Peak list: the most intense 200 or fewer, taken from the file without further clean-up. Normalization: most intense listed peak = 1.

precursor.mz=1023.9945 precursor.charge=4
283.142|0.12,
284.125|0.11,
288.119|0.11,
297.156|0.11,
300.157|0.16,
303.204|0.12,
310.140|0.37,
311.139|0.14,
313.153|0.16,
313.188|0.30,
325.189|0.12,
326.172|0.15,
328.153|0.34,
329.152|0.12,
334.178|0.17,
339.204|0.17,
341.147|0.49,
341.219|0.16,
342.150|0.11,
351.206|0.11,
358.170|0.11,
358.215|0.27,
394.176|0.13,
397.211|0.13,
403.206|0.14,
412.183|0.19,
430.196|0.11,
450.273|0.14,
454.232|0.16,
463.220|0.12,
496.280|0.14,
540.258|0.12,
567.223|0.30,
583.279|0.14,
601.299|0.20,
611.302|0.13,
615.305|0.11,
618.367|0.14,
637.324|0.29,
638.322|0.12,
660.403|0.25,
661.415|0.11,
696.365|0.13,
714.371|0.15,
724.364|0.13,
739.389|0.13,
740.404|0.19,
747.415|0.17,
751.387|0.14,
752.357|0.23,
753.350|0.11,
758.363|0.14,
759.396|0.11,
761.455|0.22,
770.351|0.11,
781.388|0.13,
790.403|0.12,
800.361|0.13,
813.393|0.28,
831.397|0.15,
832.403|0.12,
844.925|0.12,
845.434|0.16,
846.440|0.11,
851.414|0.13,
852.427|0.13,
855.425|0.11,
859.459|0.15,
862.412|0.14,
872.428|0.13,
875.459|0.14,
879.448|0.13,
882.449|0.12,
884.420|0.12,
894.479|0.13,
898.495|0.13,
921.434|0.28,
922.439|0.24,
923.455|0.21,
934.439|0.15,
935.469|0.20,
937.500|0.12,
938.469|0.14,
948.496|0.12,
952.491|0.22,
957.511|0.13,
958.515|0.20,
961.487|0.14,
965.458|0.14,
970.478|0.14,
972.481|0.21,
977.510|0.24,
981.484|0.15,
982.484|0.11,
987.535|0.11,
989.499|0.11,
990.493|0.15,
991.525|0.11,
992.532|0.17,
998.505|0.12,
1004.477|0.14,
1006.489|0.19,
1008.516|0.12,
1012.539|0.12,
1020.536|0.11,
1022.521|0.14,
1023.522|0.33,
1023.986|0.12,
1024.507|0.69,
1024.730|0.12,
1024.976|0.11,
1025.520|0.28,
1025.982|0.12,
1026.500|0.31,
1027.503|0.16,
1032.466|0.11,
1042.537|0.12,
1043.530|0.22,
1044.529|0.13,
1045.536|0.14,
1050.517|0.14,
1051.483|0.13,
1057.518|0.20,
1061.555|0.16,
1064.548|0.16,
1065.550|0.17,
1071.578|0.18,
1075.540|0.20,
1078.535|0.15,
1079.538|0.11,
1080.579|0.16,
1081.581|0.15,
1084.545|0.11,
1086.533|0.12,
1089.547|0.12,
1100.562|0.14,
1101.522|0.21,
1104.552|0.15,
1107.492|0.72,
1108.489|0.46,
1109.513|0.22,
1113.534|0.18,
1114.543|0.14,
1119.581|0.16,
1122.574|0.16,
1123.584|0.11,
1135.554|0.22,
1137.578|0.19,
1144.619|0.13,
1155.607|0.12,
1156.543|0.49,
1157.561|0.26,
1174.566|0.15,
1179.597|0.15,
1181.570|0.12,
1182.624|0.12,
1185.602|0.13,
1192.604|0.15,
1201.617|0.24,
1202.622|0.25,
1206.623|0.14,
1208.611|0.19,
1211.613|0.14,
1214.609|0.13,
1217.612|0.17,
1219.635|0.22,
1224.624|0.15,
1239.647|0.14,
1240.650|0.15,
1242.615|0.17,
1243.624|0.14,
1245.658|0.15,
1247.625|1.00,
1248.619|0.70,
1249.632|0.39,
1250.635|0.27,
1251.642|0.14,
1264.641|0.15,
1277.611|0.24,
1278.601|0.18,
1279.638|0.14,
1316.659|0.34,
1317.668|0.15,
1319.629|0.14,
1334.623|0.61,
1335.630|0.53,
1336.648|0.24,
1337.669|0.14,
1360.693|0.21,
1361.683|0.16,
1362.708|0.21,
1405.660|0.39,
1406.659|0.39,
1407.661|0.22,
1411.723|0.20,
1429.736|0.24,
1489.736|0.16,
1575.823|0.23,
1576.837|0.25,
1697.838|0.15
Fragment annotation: {"334.178": "b3", "463.220": "b4", "567.223": "y5", "921.434": "y8", "922.439": "y8 13C", "938.469": "y18-NH3++", "972.481": "y28+++", "1023.986": "p++++", "1032.466": "y9-H2O", "1107.492": "y10", "1108.489": "y10 13C", "1208.611": "b35+++", "1277.611": "y12", "1334.623": "y13", "1335.630": "y13 13C", "1405.660": "y14", "1406.659": "y14 13C", "1407.661": "y14 13C2"}
Proposed sequence: VYAEADSQENADSLAHEVSLAVFQLAGGIGERPTPSFC[Carbamidomethyl]G, probability 60%; or anything else, probability 40%

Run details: Organisms in this study: Rattus norvegicus and Cavia porcellus. Experimental condition: run type: fraction series; material: cochlea (whole tissue); health: healthy; extract: SDS-PAGE in-gel trypsin digest; fraction: gel slice 4. Protein digestion was performed with trypsin. The peptide ions were fragmented by HCD; the mass spectrometer was Q Exactive.